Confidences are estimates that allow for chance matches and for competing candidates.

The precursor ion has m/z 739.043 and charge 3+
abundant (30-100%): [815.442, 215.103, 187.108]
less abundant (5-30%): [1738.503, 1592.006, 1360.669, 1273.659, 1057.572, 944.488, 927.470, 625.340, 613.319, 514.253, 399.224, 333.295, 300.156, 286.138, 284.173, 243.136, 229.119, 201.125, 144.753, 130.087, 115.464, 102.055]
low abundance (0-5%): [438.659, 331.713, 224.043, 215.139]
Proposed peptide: DVIDAVLESSELEPYSALHK
Estimated confidence: probable, 90%
Other candidates: none
Elemental formula: C98H155N23O35; Theoretical neutral mass: 2214.1056 Da; Backbone bonds with an ion: 9 of 19; Neutral mass: 2214.107 Da; Order taken from the database: D1-V2, I3-A5, L7-E8, S10-E11, P14-L18, H19-K20
Annotated peaks: 284.173 -> y2, 815.442 -> y7, 944.488 -> y8, 1057.572 -> y9, 1273.659 -> y11, 1360.669 -> y12, 215.103 -> b2, 514.253 -> b5, 613.319 -> b6, 130.087 -> y1-NH3, 399.224 -> y7-H2O^2, 927.470 -> y8-NH3, 187.108 -> a2, 201.125 -> internal-ID-CO, 215.139 -> internal-LE-CO, 229.119 -> internal-ID, 243.136 -> internal-LE, 286.138 -> internal-DAV, 300.156 -> internal-IDA, 102.055 -> imm E

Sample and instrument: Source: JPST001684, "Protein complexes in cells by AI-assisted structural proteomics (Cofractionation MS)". The sample derives from Bacillus subtilis subsp. subtilis str. 168. The sample: strain: 168. The peptides come from proteins digested with trypsin. Instrument used: Q Exactive.